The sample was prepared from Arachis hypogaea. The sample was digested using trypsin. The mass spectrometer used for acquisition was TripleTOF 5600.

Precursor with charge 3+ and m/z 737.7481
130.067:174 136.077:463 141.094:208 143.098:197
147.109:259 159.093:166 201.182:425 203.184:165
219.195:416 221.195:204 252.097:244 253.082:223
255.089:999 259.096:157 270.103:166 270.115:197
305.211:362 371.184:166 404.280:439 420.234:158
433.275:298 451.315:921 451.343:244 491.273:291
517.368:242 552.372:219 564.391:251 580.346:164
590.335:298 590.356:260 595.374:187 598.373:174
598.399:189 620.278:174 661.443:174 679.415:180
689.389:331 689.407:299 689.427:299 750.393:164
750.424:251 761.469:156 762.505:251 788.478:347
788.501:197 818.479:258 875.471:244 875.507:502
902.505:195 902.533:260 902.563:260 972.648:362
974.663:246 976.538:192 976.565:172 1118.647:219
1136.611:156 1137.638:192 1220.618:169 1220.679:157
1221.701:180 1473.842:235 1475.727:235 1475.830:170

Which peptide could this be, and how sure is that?
[+304.2054]-GEVVVGGFSVTGGYFK[+304.2054]
Conf.: 99%

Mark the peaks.
imm. Y: 136.08
intact tag: 305.21
y1: 451.32
b2: 491.27
b3: 590.34
y2: 598.37
b4: 689.41
b5: 788.48
y4: 818.48
y5: 875.51
b7: 902.53
y6: 976.54
b9: 1136.61

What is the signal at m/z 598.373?
m/z 598.373 is identified as y2, representing the last 2 residues (FK), charge 1+.